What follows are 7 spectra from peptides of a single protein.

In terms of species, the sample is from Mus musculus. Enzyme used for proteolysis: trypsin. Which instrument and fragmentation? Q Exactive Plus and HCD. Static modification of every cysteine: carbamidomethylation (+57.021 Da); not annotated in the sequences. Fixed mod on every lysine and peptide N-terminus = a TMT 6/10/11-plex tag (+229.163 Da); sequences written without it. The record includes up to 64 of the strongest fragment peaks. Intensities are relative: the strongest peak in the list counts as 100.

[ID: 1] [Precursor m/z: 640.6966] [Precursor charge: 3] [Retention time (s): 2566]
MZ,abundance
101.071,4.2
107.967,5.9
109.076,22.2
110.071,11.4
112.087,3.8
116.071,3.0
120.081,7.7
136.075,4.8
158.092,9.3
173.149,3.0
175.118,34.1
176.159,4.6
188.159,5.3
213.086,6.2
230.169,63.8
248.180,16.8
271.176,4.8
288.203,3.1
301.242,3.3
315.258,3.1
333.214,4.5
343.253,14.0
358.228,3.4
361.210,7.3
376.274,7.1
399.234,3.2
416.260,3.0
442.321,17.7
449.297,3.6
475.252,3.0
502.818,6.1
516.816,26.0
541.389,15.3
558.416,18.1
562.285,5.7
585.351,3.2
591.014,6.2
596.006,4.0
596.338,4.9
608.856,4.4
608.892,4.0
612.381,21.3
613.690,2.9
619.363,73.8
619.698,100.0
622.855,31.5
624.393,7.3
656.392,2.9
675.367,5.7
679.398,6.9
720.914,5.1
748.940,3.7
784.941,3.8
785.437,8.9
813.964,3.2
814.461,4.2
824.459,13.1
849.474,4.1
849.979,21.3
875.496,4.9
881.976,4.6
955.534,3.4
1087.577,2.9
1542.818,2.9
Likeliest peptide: MNSLKPDLM[Oxidation]QLR (0.99)
Assignments: 101.071 (Q immonium), 112.087 (R-NH3 immonium), 158.092 (y1-NH3+), 175.118 (y1+), 230.169 (intact tag), 271.176 (y2-NH3+), 288.203 (y2+), 333.214 (a1+), 361.210 (b1+), 399.234 (y3-NH3+), 416.260 (y3+), 475.252 (b2+), 516.816 (b5++), 562.285 (b3+), 612.381 (y5-CH4SO+), 619.363 (precursor-CH4SO+++), 619.698 (precursor-CH4SO+++ isotope), 622.855 (b7++), 675.367 (b4+), 679.398 (b8++), 824.459 (y7-CH4SO+)

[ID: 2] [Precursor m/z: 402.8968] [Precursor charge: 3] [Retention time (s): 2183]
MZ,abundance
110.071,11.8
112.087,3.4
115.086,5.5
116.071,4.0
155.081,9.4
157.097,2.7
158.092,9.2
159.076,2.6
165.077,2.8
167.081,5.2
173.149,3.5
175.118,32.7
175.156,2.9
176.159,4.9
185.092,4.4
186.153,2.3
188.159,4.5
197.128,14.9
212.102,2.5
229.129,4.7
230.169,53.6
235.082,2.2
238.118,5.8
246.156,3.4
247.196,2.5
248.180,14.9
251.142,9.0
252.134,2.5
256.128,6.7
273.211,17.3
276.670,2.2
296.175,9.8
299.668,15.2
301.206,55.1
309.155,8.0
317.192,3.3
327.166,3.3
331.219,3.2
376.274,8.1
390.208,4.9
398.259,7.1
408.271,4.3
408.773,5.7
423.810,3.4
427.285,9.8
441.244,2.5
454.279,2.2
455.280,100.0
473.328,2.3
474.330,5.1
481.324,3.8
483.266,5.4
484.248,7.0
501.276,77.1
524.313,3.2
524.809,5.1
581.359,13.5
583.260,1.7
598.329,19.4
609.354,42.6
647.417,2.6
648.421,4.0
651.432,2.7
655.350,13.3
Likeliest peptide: APGPGPPSAAR (0.99)
Assignments: 112.087 (R-NH3 immonium), 155.081 (PG internal), 157.097 (PS-CO internal), 158.092 (y1-NH3+), 159.076 (SA internal), 167.081 (PS-H2O internal), 175.118 (y1+), 185.092 (PS internal), 212.102 (GPG internal), 229.129 (y2-NH3+), 230.169 (intact tag), 238.118 (PSA-H2O internal), 246.156 (y2+), 251.142 (y5++), 252.134 (PGP internal), 256.128 (PSA internal), 273.211 (a1+), 299.668 (y6++), 301.206 (b1+), 309.155 (PGPG internal), 317.192 (y3+), 327.166 (PSAA internal), 398.259 (b2+), 427.285 (a3+), 455.280 (b3+), 483.266 (y5-H2O+), 484.248 (y5-NH3+), 501.276 (y5+), 581.359 (a5+), 598.329 (y6+), 609.354 (b5+), 655.350 (y7+)

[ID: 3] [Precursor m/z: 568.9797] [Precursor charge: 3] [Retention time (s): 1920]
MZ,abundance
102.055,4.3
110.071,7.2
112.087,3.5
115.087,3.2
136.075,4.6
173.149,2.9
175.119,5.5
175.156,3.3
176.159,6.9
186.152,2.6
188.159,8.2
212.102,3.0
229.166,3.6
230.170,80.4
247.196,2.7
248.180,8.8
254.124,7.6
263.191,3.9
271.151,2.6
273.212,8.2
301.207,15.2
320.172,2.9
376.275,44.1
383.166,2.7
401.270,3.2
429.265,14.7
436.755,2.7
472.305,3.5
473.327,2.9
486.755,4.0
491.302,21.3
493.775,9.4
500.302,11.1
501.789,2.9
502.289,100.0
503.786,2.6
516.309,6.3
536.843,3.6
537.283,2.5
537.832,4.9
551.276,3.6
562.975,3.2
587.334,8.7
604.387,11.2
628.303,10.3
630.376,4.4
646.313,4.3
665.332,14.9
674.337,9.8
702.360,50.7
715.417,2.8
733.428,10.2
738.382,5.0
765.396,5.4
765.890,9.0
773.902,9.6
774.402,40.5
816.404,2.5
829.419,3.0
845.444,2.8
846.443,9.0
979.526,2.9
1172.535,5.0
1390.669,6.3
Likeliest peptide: AQASDNREIDK (0.99)
Assignments: 102.055 (E immonium), 112.087 (R-NH3 immonium), 230.170 (intact tag), 271.151 (NR internal), 273.212 (a1+), 301.207 (b1+), 376.275 (y1+), 401.270 (a2+), 429.265 (b2+), 436.755 (y5-NH3++), 472.305 (a3+), 486.755 (b7++), 491.302 (y2+), 493.775 (y6-NH3++), 500.302 (b3+), 502.289 (y6++), 551.276 (b8++), 562.975 (precursor-H2O+++), 587.334 (b4+), 604.387 (y3+), 665.332 (b10++), 702.360 (b5+), 715.417 (y4-H2O+), 733.428 (y4+), 816.404 (b6+)

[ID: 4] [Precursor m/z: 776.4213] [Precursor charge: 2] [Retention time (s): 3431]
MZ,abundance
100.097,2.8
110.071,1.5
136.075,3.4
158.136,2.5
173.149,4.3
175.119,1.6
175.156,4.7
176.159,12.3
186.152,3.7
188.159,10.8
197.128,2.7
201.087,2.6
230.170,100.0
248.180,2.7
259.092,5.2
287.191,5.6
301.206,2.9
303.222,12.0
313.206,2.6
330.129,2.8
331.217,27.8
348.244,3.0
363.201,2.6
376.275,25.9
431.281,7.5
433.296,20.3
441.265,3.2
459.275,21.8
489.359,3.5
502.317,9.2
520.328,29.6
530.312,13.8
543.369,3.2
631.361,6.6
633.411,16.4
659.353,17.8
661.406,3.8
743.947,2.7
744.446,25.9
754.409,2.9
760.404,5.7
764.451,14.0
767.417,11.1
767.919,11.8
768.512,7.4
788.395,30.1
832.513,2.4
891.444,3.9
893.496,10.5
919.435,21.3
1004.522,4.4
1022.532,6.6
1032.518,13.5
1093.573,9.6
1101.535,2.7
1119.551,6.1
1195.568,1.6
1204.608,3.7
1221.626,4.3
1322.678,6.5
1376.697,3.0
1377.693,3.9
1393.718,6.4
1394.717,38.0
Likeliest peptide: TQAEEMLSGK (0.99)
Assignments: 201.087 (AE internal), 230.170 (intact tag), 259.092 (EE internal), 303.222 (a1+), 330.129 (AEE internal), 331.217 (b1+), 376.275 (y1+), 431.281 (a2+), 433.296 (y2+), 441.265 (b2-H2O+), 459.275 (b2+), 502.317 (a3+), 520.328 (y3+), 530.312 (b3+), 631.361 (a4+), 633.411 (y4+), 659.353 (b4+), 760.404 (a5+), 764.451 (y5+), 767.417 (precursor-H2O++), 767.919 (precursor-H2O++ isotope), 788.395 (b5+), 891.444 (a6+), 893.496 (y6+), 919.435 (b6+), 1004.522 (y7-H2O+), 1022.532 (y7+), 1032.518 (b7+), 1093.573 (y8+), 1101.535 (b8-H2O+), 1119.551 (b8+), 1204.608 (y9-NH3+), 1221.626 (y9+)

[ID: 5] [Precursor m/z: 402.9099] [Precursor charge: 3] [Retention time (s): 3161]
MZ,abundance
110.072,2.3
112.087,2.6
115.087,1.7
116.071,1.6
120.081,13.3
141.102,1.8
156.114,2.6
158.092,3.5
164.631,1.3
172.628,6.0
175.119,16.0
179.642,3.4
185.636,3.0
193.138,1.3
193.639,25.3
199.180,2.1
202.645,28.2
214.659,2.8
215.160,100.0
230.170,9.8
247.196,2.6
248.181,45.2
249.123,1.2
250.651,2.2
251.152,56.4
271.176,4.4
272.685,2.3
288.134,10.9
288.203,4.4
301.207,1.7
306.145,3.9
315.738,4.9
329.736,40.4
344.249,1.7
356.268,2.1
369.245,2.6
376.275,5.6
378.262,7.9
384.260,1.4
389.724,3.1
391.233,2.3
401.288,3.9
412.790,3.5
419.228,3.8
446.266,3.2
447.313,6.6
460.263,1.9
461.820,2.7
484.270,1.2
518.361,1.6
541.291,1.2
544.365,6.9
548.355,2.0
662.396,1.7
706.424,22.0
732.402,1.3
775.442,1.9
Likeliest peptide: RDGTFLIR (0.99)
Assignments: 112.087 (R-NH3 immonium), 120.081 (F immonium), 158.092 (y1-NH3+), 175.119 (y1+), 193.639 (b1++), 230.170 (intact tag), 251.152 (b2++), 271.176 (y2-NH3+), 288.134 (GTF-H2O internal), 288.203 (y2+), 306.145 (GTF internal), 384.260 (y3-NH3+), 401.288 (y3+), 419.228 (GTFL internal), 460.263 (b6++), 484.270 (b2-NH3+), 541.291 (b3-NH3+), 548.355 (y4+), 706.424 (y6+)

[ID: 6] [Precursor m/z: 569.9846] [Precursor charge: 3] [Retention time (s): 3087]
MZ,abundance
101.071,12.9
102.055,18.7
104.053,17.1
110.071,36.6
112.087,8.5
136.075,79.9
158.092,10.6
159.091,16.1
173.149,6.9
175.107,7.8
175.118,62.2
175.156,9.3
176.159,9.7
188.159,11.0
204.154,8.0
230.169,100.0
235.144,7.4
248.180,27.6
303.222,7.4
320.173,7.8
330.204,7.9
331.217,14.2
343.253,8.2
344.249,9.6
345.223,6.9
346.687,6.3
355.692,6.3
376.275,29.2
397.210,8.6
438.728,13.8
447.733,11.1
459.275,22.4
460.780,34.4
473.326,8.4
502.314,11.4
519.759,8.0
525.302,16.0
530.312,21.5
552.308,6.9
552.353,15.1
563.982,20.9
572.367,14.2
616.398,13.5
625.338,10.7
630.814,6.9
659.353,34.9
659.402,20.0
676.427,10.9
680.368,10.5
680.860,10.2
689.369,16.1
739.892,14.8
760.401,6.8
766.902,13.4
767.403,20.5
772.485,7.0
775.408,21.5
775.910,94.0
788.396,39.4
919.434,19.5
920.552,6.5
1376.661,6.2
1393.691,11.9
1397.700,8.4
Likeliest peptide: TQAEEMLSGKR (0.99)
Assignments: 101.071 (Q immonium), 102.055 (E immonium), 104.053 (M immonium), 112.087 (R-NH3 immonium), 158.092 (y1-NH3+), 175.118 (y1+), 230.169 (intact tag), 303.222 (a1+), 330.204 (y4-NH3++), 331.217 (b1+), 459.275 (b2+), 460.780 (y6++), 502.314 (a3+), 525.302 (y7++), 530.312 (b3+), 563.982 (precursor-H2O+++), 572.367 (y3-NH3+), 625.338 (y9++), 659.353 (b4+), 659.402 (y4-NH3+), 676.427 (y4+), 680.368 (y10-H2O++), 680.860 (y10-NH3++), 689.369 (y10++), 760.401 (a5+), 772.485 (y5-NH3+), 788.396 (b5+), 919.434 (b6+), 920.552 (y6+)

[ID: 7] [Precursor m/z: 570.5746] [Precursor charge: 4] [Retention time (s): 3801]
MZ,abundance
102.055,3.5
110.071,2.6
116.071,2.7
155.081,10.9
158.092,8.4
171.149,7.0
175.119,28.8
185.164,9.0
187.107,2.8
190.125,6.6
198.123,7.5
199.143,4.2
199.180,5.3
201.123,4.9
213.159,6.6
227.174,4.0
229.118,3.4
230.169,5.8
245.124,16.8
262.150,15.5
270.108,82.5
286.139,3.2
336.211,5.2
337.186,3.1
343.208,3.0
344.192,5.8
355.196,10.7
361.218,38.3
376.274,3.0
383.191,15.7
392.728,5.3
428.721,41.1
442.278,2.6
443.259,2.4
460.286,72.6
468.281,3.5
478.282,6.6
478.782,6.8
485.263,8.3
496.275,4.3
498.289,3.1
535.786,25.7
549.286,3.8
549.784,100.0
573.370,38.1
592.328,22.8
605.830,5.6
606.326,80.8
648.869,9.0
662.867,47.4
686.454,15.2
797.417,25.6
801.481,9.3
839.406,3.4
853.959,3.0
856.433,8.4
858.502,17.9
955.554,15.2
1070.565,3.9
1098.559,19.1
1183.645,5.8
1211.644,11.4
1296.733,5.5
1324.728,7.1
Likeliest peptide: ERPEDLELLPGDLLVVSR (0.99)
Assignments: 102.055 (E immonium), 155.081 (PG internal), 158.092 (y1-NH3+), 171.149 (VV-CO internal), 175.119 (y1+), 185.164 (LV-CO internal), 187.107 (VS internal), 199.143 (VV internal), 199.180 (LL-CO internal), 201.123 (DL-CO internal), 213.159 (LV internal), 227.174 (LL internal), 229.118 (DL internal), 230.169 (intact tag), 245.124 (y2-NH3+), 262.150 (y2+), 270.108 (PGD internal), 286.139 (GDL internal), 343.208 (y3-H2O+), 344.192 (y3-NH3+), 361.218 (y3+), 383.191 (LPGD internal), 392.728 (y7-NH3++), 428.721 (b5++), 442.278 (y4-H2O+), 443.259 (y4-NH3+), 460.286 (y4+), 478.282 (y9++), 478.782 (y9++ isotope), 485.263 (b6++), 496.275 (PGDLL internal), 498.289 (b2-NH3+), 549.784 (b7++), 573.370 (y5+), 606.326 (b8++), 662.867 (b9++), 686.454 (y6+), 797.417 (b12++), 801.481 (y7+), 839.406 (b5-NH3+), 853.959 (b13++), 856.433 (b5+), 858.502 (y8+), 955.554 (y9+), 1070.565 (a7+), 1098.559 (b7+), 1183.645 (a8+), 1211.644 (b8+), 1296.733 (a9+), 1324.728 (b9+)

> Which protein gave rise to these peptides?
Phosphatidylinositol 3-kinase regulatory subunit beta (Pik3r2, O08908).

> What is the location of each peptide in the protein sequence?
ERPEDLELLPGDLLVVSR (18-35), AQASDNREIDK (542-552), MNSLKPDLMQLR (554-565), TQAEEMLSGK (624-633), TQAEEMLSGKR (624-634), RDGTFLIR (634-641), APGPGPPSAAR (712-722).

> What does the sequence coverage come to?
covered=70; length=722 residues; coverage=10%